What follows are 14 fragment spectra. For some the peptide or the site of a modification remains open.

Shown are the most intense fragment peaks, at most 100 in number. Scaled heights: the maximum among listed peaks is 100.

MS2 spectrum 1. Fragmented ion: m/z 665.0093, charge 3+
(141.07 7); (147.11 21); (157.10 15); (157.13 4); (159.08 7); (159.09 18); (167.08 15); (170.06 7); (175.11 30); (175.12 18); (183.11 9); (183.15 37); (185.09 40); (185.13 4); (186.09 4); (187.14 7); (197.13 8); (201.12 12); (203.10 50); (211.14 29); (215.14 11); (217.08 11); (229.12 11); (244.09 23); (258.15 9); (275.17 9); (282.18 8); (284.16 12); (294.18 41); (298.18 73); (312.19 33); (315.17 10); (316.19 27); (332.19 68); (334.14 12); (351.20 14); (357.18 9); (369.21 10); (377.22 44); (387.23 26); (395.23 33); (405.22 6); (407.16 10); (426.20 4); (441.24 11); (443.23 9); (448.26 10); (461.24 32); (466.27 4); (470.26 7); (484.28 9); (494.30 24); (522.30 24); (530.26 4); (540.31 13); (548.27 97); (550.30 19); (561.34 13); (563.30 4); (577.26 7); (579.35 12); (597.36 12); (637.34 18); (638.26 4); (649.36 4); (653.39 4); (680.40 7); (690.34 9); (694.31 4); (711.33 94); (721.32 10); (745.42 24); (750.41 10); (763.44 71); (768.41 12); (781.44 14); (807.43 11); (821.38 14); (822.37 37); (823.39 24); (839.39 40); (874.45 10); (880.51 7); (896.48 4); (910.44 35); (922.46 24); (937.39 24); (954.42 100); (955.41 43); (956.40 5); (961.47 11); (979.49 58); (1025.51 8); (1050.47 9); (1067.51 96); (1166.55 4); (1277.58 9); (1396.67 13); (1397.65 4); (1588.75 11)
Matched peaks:
y1 +K 147.11
y2 +Q 275.17
y3 +G 332.19
y4 +E 461.24
y5 +S 548.27
y6 +Y 711.33
y7 +Q 839.39
y8 +D 954.42
y9 +I 1067.51
y12 +TT[+27.9949]V 1396.67
b2 +TT 203.10
b3 +L 316.19
b4 +A 387.23
b5 +P 484.28
b6 +L 597.36
y2-NH3 258.15
y3-NH3 315.17
y4-H2O 443.23
y5-H2O 530.26
y6-NH3 694.31
y7-H2O 821.38
y7-NH3 822.37
y8-NH3 937.39
y9-NH3 1050.47
b2-H2O 185.09
b3-H2O 298.18
b4-H2O 369.21
b5-H2O 466.27
b6-H2O 579.35
b7-H2O 680.40
a2 175.11
internal-LA-CO 157.13
internal-PL-CO 183.15
internal-LA 185.13
internal-GQ 186.09
internal-TL-CO 187.14
internal-TL-H2O 197.13
internal-T[+27.9949]V-CO 201.12
internal-PL 211.14
internal-TL 215.14
internal-SE 217.08
internal-T[+27.9949]V 229.12
internal-DQ 244.09
internal-LAP 282.18
internal-PLT-H2O 294.18
internal-PLT 312.19
internal-IDQ 357.18
internal-DQY 407.16
internal-PLTT[+27.9949] 441.24
internal-PLTT[+27.9949]V 540.31
internal-PLTT[+27.9949]VI 653.39
Call: TTLAPLTT[+27.9949]VIDQYSEGQK, 0.70; else TTLAPLT[+27.9949]TVIDQYSEGQK, 0.10

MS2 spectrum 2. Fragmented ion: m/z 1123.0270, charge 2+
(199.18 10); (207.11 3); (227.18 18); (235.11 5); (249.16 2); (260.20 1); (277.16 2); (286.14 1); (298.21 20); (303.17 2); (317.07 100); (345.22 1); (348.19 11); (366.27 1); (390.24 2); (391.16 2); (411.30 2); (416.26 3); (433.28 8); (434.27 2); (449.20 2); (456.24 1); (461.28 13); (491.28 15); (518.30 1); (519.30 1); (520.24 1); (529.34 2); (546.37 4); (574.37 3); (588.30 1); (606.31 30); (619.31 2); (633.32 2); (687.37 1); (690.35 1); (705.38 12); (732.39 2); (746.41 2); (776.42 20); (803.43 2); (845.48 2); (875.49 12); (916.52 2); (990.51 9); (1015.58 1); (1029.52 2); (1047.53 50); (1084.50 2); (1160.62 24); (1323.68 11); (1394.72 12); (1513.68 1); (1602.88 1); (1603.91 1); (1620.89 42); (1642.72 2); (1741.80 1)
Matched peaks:
y5 519.30
y10 1084.50
y14 1513.68
y15 +E 1642.72
y16 +V 1741.80
Call: IDAGFVEGD[+57.0215]TVSEAYDGMIAK, 0.30

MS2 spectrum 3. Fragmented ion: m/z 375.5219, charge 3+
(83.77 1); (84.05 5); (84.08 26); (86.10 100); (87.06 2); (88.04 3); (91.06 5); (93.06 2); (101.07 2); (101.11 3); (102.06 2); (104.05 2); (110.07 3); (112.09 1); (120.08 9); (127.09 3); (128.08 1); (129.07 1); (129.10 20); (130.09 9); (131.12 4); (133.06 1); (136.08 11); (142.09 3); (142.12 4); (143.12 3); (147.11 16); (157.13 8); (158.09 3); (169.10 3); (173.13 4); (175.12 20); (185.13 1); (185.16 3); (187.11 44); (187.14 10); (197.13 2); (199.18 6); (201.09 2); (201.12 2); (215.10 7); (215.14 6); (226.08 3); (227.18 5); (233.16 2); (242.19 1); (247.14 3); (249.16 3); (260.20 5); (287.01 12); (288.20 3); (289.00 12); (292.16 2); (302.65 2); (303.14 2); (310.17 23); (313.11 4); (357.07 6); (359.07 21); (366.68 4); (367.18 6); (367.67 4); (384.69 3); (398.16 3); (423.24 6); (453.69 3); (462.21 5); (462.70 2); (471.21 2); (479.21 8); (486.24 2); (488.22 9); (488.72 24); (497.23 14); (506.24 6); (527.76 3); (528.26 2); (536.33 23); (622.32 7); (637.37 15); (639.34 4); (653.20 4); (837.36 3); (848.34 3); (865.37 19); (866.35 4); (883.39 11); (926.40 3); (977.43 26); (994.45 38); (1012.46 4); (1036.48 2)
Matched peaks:
y1 +K 147.11
y2 +L 260.20
y3(2+) +I 187.14
y5 +E[+37.9469]V 639.34
y6(2+) +E 384.69
y7 +D 883.39
y8(2+) +Q 506.24
b5 653.20
b7 +VI 865.37
y1-H2O 129.10
y1-NH3 130.09
y2-H2O 242.19
y5-NH3 622.32
y8-NH3 994.45
y8-H2O(2+) 497.23
b7-NH3 848.34
Imm-E-H2O 84.05
Imm-K-NH3 84.08
Imm-L/I 86.10
Imm-D 88.04
Imm-Q 101.07
Imm-K 101.11
Imm-E 102.06
Call: LQDEEVILK + a calcium ion in place of two protons (+37.947 Da) (site open), 0.90
Source protein: Biotin carboxylase (SMACR_09567, A0A8S8ZG96)

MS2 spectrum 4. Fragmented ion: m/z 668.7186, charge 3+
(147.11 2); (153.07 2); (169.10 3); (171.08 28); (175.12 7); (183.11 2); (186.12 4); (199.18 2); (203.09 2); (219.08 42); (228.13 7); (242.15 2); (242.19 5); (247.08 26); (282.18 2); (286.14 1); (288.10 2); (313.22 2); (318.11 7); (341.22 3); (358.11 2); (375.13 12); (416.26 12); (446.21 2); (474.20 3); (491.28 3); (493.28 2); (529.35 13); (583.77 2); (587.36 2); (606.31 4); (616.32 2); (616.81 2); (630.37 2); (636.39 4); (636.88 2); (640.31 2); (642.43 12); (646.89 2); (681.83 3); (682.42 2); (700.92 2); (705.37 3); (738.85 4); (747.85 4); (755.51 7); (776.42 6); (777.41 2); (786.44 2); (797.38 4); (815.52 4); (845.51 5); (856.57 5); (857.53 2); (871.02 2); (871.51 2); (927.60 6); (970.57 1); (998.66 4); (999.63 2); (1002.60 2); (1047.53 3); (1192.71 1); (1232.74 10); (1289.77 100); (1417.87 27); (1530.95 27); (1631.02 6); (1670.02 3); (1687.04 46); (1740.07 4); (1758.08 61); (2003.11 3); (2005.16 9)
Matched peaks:
y1 +R 175.12
y4 +GAI 416.26
y5 +I 529.35
y6 +L 642.43
y7 +L 755.51
y8 +T 856.57
y9 +A 927.60
y11 +H[+57.0215]A 1192.71
y12 +P 1289.77
y13 +K 1417.87
y14 +L 1530.95
y15(2+) +V 815.52
y16 +G 1687.04
y17 +A 1758.08
b2 +DM 247.08
b3 +A 318.11
b4 +G 375.13
b5 +V 474.20
y12-H2O(2+) 636.39
y12-NH3(2+) 636.88
y13-NH3(2+) 700.92
y16-NH3 1670.02
y17-H2O 1740.07
y17-NH3(2+) 871.02
b12-H2O(2+) 616.32
b12-NH3(2+) 616.81
b15-NH3(2+) 786.44
a2 219.08
a5 446.21
internal-MA 203.09
internal-AGV 228.13
internal-IGA 242.15
internal-LK 242.19
internal-AGVL 341.22
Call: DMAGVLKPH[+57.0215]AATLLIGAIR, 0.65; else DMAGVLK[+57.0215]PHAATLLIGAIR, 0.05

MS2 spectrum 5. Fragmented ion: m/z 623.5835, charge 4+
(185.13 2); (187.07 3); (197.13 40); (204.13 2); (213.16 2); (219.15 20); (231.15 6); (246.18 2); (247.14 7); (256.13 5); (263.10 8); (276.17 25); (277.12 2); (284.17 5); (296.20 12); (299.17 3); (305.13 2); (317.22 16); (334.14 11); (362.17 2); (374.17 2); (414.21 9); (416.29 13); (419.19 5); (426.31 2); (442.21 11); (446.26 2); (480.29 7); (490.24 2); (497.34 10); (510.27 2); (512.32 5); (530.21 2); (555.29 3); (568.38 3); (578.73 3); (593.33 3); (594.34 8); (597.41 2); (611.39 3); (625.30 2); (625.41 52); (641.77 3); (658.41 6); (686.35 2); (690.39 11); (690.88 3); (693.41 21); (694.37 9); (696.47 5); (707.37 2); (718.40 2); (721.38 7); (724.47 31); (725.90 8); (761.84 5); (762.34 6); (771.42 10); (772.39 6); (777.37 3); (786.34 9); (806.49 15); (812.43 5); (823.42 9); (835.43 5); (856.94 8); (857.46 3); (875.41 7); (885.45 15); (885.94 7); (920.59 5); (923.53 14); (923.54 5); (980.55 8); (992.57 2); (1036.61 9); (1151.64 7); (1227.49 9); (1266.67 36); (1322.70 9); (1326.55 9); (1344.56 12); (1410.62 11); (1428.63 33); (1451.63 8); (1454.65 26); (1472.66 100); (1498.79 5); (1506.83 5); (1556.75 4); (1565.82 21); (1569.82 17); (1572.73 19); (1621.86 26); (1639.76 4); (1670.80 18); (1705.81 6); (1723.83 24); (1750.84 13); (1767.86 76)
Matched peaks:
y2 +VK 246.18
y3 +A 317.22
y4 +E 446.26
y5 +F 593.33
y6 +T 694.37
y7 +E 823.42
y14 1472.66
y16 +VV 1670.80
y17 +P 1767.86
b4 426.31
b5 +A 497.34
b6 +A 568.38
b7 +G 625.41
b8 +V 724.47
b10 +PV 920.59
b15(2+) 721.38
b16 +G 1498.79
b17 +A 1569.82
y14-H2O 1454.65
y15-H2O(2+) 777.37
y17-NH3 1750.84
y17-H2O(2+) 875.41
b3-NH3 296.20
a7 597.41
a8 696.47
internal-PGT 256.13
internal-AAGV 299.17
Call: KLAIAAGVPVVPGTEGAVETFEAVK + a calcium ion in place of two protons (+37.947 Da) (site open), 0.90
Source protein: Pyruvate carboxylase (SMACR_05967, A0A8S8ZUM7)

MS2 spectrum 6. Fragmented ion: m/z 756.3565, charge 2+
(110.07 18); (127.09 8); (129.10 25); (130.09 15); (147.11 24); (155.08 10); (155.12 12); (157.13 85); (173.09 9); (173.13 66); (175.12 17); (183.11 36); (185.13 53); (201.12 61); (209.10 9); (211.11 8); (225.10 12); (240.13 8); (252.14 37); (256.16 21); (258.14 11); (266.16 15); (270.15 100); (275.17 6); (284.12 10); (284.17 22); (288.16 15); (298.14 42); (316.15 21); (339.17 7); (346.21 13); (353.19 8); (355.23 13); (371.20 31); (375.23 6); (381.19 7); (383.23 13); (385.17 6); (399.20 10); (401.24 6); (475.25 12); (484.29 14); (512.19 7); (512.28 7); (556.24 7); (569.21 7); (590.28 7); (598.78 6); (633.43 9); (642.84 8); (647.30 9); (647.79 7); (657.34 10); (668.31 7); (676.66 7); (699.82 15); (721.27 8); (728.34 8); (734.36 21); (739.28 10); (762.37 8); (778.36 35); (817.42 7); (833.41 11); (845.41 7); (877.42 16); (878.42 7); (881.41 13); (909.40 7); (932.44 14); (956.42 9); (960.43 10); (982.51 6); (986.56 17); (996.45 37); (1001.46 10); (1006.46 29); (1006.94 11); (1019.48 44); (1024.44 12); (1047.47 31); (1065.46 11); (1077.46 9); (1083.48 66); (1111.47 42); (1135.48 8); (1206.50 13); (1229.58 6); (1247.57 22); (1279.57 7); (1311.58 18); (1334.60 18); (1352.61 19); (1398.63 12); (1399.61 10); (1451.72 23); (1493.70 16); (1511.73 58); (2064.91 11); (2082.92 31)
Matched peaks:
y1 +K 147.11
y2 +H 284.17
y3 +S 371.20
y4 +L 484.29
y6 +S[+27.9949]Y 762.37
y7 +M[+15.9949] 909.40
y8 +D 1024.44
y9 +S 1111.47
y9(2+) 556.24
y11 +SI 1311.58
y12 +S 1398.63
y12(2+) 699.82
b2 +IS 201.12
b3 +S 288.16
b4 +I 401.24
y1-H2O 129.10
y1-NH3 130.09
y2-H2O 266.16
y3-H2O 353.19
y7-CH4SO 845.41
y9-CH4SO 1047.47
y11-H2O(2+) 647.30
y11-NH3(2+) 647.79
b2-H2O 183.11
b3-H2O 270.15
b4-H2O 383.23
a2 173.13
internal-ISD-H2O 298.14
internal-ISD 316.15
Imm-H 110.07
Call: ISSISDM[+15.9949]S[+27.9949]YLSHK, 0.55; else ISSIS[+27.9949]DM[+15.9949]SYLSHK, 0.20; else ISSISDM[+15.9949]SYLS[+27.9949]HK, 0.10
Source protein: Biotin carboxylase (SMACR_09567, A0A8S8ZG96)

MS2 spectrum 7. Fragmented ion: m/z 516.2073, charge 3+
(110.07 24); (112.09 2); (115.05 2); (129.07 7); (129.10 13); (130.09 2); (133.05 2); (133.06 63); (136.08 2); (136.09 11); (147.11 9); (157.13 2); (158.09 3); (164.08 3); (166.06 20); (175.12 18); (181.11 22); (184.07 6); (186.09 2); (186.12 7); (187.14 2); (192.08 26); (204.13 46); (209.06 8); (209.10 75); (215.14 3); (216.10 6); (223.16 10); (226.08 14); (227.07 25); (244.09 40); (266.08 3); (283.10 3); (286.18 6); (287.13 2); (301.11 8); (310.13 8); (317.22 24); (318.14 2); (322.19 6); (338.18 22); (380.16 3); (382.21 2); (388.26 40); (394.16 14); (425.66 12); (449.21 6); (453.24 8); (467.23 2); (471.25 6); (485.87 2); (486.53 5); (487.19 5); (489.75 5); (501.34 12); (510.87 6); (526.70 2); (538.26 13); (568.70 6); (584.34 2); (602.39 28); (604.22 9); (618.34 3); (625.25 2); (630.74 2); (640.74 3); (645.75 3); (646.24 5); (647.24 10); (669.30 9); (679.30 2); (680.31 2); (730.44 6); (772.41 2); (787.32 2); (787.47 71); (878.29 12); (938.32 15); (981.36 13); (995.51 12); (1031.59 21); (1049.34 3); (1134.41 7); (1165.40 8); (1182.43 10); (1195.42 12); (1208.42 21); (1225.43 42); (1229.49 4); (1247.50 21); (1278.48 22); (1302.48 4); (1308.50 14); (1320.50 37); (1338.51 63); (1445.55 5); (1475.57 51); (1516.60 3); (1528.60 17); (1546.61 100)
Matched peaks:
y1 +R 175.12
y2 +Y 338.18
y3 +E 467.23
y4 +A 538.26
y5 +M 669.30
y10 1225.43
y11 +I 1338.51
y12 +H 1475.57
b2 +AH 209.10
b3 +I 322.19
b6 +ASE[+37.9469] 647.24
y1-NH3 158.09
y3-H2O 449.21
y9-H2O(2+) 568.70
y10-H2O(2+) 604.22
y11-H2O 1320.50
a2 181.11
parent 1546.61
Imm-H 110.07
Imm-R-NH3 112.09
Imm-Y 136.08
Call: AHIASEAC[+57.0215]MAEYR, carrying a calcium ion in place of two protons (+37.947 Da) at an undetermined site, 0.90
Source protein: Biotin carboxylase (SMACR_09567, A0A8S8ZG96)

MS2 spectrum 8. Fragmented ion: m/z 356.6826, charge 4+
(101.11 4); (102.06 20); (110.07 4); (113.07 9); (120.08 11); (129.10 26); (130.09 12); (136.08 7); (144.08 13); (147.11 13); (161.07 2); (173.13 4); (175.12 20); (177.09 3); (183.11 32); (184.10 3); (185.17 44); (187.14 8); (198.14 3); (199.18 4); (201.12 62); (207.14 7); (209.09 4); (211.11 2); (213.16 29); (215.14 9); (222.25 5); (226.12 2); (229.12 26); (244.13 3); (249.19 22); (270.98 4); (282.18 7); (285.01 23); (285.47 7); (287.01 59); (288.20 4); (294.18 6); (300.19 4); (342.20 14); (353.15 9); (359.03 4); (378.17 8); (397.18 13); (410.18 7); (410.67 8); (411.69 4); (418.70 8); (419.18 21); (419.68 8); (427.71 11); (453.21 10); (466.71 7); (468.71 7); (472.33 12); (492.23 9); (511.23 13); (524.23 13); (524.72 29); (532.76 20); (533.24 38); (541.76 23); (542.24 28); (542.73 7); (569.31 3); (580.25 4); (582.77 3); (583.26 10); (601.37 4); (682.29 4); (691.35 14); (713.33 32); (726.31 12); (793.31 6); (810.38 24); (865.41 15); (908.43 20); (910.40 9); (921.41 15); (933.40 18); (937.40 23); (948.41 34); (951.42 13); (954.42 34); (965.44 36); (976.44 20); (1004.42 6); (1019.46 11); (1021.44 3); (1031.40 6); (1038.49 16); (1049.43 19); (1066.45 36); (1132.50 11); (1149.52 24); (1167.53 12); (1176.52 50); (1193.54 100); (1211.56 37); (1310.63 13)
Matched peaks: none
Call: no confident match

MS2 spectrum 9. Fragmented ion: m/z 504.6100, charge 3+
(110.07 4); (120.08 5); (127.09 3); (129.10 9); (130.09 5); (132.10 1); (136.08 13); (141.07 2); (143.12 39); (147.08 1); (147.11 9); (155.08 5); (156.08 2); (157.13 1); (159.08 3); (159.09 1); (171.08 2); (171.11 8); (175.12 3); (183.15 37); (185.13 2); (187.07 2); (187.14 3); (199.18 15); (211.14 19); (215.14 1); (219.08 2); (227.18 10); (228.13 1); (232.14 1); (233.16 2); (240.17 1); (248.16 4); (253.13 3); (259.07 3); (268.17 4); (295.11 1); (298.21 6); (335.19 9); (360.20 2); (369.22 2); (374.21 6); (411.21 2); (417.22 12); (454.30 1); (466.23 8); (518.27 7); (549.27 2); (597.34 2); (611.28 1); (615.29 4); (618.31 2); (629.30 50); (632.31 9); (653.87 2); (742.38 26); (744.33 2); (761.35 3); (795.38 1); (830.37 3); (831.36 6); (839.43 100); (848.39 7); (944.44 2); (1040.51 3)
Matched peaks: none
Call: no confident match

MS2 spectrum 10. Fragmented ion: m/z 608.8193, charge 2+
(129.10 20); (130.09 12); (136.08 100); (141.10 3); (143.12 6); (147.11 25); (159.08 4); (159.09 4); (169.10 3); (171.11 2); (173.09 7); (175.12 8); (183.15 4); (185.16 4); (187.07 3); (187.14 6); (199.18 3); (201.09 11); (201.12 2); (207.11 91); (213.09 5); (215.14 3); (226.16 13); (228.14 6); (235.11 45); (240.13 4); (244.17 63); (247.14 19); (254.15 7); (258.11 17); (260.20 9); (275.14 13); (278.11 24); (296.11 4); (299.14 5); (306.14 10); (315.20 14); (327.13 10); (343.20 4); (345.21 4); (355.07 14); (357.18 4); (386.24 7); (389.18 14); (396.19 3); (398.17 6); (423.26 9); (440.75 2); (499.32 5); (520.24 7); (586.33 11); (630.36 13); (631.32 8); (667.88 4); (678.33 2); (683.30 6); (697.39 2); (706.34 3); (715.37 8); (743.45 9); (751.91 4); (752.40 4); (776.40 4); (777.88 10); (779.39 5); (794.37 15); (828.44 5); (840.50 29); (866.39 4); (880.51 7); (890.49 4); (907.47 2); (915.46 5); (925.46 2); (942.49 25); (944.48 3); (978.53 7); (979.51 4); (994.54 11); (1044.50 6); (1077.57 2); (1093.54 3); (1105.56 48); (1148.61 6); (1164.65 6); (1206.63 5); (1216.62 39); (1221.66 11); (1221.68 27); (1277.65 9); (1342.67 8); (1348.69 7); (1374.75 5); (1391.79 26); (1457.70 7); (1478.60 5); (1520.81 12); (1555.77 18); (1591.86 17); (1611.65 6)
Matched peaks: none
Call: unassigned

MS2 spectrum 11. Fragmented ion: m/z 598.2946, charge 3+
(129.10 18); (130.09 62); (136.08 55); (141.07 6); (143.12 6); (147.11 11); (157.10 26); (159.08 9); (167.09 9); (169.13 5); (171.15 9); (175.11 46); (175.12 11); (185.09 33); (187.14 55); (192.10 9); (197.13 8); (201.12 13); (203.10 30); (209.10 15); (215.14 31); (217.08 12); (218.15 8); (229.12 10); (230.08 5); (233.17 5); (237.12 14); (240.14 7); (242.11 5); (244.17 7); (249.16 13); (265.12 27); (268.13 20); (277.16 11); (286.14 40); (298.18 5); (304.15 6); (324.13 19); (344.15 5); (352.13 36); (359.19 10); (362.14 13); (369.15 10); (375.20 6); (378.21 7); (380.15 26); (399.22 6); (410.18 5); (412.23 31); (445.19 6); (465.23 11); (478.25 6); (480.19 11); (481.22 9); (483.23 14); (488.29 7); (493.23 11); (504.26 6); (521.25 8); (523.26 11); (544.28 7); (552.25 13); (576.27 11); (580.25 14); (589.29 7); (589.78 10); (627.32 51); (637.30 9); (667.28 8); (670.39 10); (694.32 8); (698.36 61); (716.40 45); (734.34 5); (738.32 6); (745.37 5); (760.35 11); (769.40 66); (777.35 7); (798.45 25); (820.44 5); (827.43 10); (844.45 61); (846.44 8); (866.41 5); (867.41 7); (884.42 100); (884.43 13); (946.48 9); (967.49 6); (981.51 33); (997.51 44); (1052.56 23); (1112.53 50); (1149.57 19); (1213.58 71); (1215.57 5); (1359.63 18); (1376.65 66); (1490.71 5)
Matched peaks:
y1 +K 147.11
y2 +A 218.15
y3 +H[+57.0215] 412.23
y5 +SQ 627.32
y6 +A 698.36
y7 +A 769.40
y8 +D 884.42
y9 +I 997.51
y10 +D 1112.53
y11 +T 1213.58
y12 +Y 1376.65
y13(2+) +L 745.37
b2 +TT 203.10
y1-H2O 129.10
y1-NH3 130.09
y2-NH3 201.12
y4-NH3 523.26
y8-H2O 866.41
y12-NH3 1359.63
b2-H2O 185.09
b3-H2O 286.14
b4-H2O 399.22
a2 175.11
internal-AS-H2O 141.07
internal-AS 159.08
internal-TL-CO 187.14
internal-TL-H2O 197.13
internal-TL 215.14
internal-TD 217.08
internal-DI 229.12
internal-YT-CO 237.12
internal-LY-CO 249.16
internal-YT 265.12
internal-LY 277.16
internal-DID 344.15
internal-YTD-H2O 362.14
internal-TLY 378.21
internal-YTD 380.15
internal-SQH[+57.0215] 410.18
internal-TDID 445.19
internal-ASQH[+57.0215] 481.22
internal-LYTD 493.23
Imm-Y 136.08
Call: TTTLYTDIDAASQH[+57.0215]AK, 0.90
Mass error: -1.1 ppm; Source protein: Uncharacterized protein (SMACR_01282, A0A8S8ZXI4); Residues the ladder does not order: S12-Q13

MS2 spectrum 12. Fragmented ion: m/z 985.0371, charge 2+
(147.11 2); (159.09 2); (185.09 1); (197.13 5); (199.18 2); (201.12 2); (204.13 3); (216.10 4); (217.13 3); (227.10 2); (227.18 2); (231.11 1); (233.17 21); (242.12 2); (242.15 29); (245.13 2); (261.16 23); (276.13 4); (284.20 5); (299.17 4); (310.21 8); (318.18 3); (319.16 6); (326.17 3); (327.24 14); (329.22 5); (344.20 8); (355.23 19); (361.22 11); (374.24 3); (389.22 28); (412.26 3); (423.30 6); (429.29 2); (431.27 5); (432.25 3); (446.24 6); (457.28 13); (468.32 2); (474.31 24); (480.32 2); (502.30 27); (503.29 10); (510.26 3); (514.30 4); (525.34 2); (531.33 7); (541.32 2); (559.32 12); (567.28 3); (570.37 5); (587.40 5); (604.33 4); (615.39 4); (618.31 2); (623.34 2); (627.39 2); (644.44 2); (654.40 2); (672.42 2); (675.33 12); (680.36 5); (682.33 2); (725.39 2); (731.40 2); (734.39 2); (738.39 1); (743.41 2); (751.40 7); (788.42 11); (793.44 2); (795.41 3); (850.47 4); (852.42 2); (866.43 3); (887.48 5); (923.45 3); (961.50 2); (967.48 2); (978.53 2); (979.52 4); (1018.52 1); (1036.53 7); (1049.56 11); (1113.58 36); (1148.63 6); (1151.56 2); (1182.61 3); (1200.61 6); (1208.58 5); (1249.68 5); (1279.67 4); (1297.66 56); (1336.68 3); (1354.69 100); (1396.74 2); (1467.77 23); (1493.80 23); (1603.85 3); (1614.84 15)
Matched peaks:
y1 +K 147.11
y3 +GD 319.16
y4 +L 432.25
y6 +D[+57.0215]A 675.33
y7 +I 788.42
y8 +V 887.48
y10 +PE 1113.58
y11 +S 1200.61
y12 +P 1297.66
y13 +G 1354.69
y14 +I 1467.77
y14(2+) 734.39
y15 +F 1614.84
b3 +AGL 242.15
b4 +I 355.23
b5 +F 502.30
b6 +I 615.39
y11-H2O 1182.61
y12-H2O 1279.67
y13-H2O 1336.68
y14-H2O(2+) 725.39
b7-H2O 654.40
a4 327.24
a5 474.31
a6 587.40
internal-PS 185.09
internal-LI-CO 199.18
internal-PE 227.10
internal-LI 227.18
internal-IF-CO 233.17
internal-GPS 242.12
internal-IF 261.16
internal-GLI 284.20
internal-FIG 318.18
internal-PEV 326.17
internal-LIF 374.24
internal-GLIF 431.27
internal-PSPEV 510.26
internal-PSPEVI 623.34
Call: AGLIFIGPSPEVID[+57.0215]ALGDK, 0.75

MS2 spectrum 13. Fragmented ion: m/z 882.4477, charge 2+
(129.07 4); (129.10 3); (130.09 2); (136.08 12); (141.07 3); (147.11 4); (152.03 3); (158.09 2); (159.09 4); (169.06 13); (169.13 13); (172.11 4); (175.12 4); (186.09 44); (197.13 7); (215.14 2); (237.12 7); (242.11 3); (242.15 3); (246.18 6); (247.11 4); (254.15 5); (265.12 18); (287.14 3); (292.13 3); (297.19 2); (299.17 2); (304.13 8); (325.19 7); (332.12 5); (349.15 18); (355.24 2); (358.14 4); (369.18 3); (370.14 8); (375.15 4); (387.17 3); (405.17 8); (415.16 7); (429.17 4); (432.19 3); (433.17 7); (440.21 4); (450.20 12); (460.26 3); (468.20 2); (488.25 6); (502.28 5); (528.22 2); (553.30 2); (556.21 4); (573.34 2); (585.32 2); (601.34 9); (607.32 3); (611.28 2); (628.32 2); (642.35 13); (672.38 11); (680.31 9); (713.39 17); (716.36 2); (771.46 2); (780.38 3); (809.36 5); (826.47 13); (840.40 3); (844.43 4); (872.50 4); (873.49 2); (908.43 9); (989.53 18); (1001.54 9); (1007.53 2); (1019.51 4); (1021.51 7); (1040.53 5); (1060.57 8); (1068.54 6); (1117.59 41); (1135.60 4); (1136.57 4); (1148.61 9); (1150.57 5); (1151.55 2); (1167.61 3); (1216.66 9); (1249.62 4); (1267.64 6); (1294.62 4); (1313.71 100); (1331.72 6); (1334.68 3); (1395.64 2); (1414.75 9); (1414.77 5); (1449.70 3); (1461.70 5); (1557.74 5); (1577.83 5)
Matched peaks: none
Call: no reliable match

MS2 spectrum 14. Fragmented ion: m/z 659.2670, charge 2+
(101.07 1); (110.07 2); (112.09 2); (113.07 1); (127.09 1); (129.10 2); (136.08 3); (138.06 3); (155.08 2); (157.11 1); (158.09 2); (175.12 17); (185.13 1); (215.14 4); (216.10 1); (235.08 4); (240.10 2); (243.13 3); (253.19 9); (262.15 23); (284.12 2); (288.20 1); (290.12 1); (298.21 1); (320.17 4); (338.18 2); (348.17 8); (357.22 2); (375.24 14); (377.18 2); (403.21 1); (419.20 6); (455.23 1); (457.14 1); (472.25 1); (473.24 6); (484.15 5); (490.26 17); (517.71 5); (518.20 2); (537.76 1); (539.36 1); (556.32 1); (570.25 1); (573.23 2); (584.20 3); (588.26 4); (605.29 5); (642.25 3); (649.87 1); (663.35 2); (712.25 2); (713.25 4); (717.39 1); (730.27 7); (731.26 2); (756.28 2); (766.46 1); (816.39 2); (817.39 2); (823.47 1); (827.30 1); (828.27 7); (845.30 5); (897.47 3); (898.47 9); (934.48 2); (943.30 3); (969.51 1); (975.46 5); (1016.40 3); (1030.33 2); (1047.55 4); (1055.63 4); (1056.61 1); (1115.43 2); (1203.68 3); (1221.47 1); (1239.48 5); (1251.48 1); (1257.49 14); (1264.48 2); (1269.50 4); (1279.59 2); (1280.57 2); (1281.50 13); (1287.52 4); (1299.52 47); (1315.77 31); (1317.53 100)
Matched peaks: none
Call: none found

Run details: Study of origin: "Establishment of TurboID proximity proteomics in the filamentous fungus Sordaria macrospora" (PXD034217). In terms of species, the sample is from Sordaria macrospora. Digested with trypsin. Analysis was carried out on Q Exactive HF. Multiply charged fragments may be listed at their singly charged m/z, since the data were charge-deconvoluted.